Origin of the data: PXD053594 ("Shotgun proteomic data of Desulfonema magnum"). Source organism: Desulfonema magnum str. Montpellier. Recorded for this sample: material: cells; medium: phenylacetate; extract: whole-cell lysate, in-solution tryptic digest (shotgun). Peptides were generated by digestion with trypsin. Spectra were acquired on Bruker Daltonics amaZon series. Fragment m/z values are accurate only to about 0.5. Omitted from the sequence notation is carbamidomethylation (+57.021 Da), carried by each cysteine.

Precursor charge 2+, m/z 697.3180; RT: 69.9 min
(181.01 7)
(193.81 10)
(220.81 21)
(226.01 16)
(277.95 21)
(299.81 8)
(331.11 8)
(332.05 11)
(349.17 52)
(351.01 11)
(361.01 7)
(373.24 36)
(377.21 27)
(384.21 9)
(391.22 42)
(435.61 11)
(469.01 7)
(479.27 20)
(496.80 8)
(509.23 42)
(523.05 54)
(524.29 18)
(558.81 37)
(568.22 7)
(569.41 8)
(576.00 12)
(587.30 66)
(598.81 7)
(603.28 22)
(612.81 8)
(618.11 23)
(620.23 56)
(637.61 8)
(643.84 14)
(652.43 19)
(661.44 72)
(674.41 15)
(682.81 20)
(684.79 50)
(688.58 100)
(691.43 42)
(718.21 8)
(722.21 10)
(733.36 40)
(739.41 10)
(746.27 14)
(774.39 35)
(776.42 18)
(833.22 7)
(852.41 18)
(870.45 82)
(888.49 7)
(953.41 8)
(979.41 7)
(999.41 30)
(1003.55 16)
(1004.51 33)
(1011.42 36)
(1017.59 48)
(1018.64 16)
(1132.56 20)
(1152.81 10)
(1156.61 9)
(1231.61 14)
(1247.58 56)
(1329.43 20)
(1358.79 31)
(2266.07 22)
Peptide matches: {"GYGVFHLNDEDK": 0.99}
Modifications: none
Elemental formula: C62H88N16O21
Theoretical neutral mass: 1392.6310 Da
Precursor error: -6.8 ppm
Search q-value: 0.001
Taxon: Desulfonema magnum
Neutral mass: 1392.621 Da
Residues the ladder does not order: G1-Y2
Marked peaks:
688.58: p-H2O++
870.45: y7
661.44: b6
587.30: y10++
1247.58: b11
620.23: y5
349.17: a4
1017.59: y8
391.22: y3
509.23: y8++
733.36: y6
558.81: y9++
373.24: y3-H2O
774.39: b7
999.41: y8-H2O
377.21: b4
603.28: y5-NH3
277.95: b3
1132.56: b10
524.29: b5
852.41: y7-H2O
1018.64: y8 M+1
1003.55: b9
1156.61: y10-NH3
331.11: b6++
888.49: b8